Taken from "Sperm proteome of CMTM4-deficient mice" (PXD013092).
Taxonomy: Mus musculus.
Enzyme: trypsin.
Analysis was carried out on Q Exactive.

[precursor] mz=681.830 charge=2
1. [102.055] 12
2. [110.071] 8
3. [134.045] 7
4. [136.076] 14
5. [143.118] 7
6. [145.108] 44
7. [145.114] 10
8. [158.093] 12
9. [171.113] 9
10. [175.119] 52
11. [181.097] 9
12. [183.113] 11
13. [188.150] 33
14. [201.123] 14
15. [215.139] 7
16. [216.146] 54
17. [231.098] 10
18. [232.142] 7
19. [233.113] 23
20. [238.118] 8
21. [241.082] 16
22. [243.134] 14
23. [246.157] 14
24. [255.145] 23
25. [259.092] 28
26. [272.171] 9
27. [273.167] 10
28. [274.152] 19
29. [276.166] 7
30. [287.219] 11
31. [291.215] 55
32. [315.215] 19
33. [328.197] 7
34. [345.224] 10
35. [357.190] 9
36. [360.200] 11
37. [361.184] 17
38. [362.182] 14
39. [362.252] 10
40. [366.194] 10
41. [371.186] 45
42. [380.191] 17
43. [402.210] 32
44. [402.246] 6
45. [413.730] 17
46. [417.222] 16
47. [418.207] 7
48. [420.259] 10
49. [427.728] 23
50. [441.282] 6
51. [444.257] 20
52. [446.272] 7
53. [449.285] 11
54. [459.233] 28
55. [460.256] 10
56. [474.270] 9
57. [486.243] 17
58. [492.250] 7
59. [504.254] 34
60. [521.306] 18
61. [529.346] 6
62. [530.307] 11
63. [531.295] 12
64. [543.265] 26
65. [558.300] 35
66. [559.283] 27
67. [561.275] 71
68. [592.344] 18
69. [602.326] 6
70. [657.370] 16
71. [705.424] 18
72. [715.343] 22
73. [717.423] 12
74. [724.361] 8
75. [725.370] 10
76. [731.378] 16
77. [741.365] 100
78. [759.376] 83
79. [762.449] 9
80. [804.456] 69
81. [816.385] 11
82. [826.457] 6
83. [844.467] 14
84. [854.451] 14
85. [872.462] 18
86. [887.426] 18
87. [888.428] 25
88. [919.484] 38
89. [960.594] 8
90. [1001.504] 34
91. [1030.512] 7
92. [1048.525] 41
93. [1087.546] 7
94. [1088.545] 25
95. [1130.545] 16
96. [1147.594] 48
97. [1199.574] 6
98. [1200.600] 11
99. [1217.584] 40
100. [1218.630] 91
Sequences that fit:
#1 [iTRAQ4plex]-GASGSGPTIEEVD, probability 0.98
Chemical formula: C53[13C]3H91N14[15N]O24 | Bond coverage: 10 of 12 | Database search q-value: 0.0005 | Precursor neutral mass: 1361.645 Da | Order not fixed by the main ion series: G1-A2, P7-T8
Marked peaks: b8-H2O (741.365), b8 (759.376), b6 (561.275), intact tag (145.108), b10 (1001.504), b5 (504.254), b6-H2O (543.265), y2 (233.113), b9 (872.462), b5-H2O (486.243), b11 (1130.545), b4 (417.222), a8 (731.378), a9 (844.467), b9-H2O (854.451), imm E (102.055), b3 (360.200), b2 (273.167), y1 (134.045)